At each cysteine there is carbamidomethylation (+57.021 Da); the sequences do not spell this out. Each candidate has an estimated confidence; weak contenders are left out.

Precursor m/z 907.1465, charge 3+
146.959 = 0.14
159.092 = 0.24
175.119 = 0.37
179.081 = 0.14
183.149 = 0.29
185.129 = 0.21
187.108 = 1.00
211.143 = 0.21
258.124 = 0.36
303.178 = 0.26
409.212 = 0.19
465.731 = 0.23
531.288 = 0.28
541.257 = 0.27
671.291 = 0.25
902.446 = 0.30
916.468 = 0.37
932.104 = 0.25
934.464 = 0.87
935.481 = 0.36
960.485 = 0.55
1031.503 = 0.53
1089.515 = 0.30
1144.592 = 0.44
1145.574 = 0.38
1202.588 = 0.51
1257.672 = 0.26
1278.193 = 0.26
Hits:
- AVDRYTLDPILFLLENSDIEVQR (confidence 90%)
PTMs: none
Monoisotopic mass: 2718.4228 Da
Cleavages seen: 10 of 22
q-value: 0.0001
Peak identities:
y1	175.119
y2	303.178
y4	531.288
y8	960.485
y9	1089.515
y10	1202.588
b8	934.464
b9	1031.503
b10	1144.592
b11	1257.672
b8-18	916.468
int PI-28	183.149
int PI	211.143

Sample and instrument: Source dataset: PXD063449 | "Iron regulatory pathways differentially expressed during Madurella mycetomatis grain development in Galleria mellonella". The analysed material came from Madurella mycetomatis. Sample conditions: strain: MM55; material: mycelia; treatment: iron limitation; time: 7 days; medium: iron-deplete yeast nitrogen base with glucose and glutamine, pH 6.5; extract: SDS lysate, FASP tryptic digest. The digest was prepared with trypsin. Spectra from Q Exactive, fragmentation method HCD.